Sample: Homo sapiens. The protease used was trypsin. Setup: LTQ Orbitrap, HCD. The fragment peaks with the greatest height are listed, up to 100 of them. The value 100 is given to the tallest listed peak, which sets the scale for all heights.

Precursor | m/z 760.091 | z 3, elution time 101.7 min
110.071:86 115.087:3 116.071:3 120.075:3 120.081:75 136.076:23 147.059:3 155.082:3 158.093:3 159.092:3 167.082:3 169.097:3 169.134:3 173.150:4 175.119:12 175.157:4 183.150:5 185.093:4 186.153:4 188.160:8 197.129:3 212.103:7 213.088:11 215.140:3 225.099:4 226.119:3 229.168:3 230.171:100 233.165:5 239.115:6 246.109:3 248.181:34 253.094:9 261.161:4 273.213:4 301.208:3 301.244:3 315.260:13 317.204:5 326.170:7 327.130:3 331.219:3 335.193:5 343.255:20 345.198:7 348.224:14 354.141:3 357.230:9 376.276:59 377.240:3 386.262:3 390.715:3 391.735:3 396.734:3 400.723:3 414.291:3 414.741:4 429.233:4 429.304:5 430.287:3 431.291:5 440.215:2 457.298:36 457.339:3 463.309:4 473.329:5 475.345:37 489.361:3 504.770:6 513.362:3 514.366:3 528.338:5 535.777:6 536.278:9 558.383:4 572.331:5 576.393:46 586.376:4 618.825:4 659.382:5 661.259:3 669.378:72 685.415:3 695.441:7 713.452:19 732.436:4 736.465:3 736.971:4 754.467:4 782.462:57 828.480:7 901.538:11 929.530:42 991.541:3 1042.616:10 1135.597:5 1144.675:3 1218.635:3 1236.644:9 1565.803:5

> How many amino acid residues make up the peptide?
The peptide is 16 residues long.

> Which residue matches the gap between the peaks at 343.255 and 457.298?
Measured gap 114.043 versus residue mass 114.043: a match to asparagine (N).

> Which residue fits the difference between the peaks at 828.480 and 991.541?
The spacing comes out at 163.061. That corresponds to tyrosine (Y), residue mass 163.063.

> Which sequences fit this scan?
(+229.16)-LNPDLFITGSYDHTVK(+229.16)
Estimated confidence: 99%

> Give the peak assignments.
y(1) +K(+229.16) 376.276; y(2) +V 475.345; y(3) +T 576.393; y(4) +H 713.452; y(4)^2+ 357.230; y(5) +D 828.480; y(5)^2+ 414.741; y(6) +Y 991.541; y(8) +GS 1135.597; y(9) +T 1236.644; y(9)^2+ 618.825; b(1) +(+229.16)-L 343.255; b(2) +N 457.298; b(4) +PD 669.378; b(5) +L 782.462; b(6) +F 929.530; b(7) +I 1042.616; b(12) 1565.803; y(3)-H2O 558.383; y(4)-H2O 695.441; y(4)-H2O^2+ 348.224; y(9)-H2O 1218.635; a(1) 315.260; a(2) 429.304; a(5) 754.467; a(6) 901.538; internal PD-CO 185.093; internal IT-H2O 197.129; internal NP 212.103; internal PD 213.088; internal IT 215.140; internal DH-CO 225.099; internal LF-CO 233.165; internal HT 239.115; internal TGS 246.109; internal DH 253.094; internal LF 261.161; internal PDL 326.170; internal NPD 327.130; internal DHT 354.141; internal NPDL 440.215; imm. H 110.071; imm. F 120.081; imm. Y 136.076; intact tag 230.171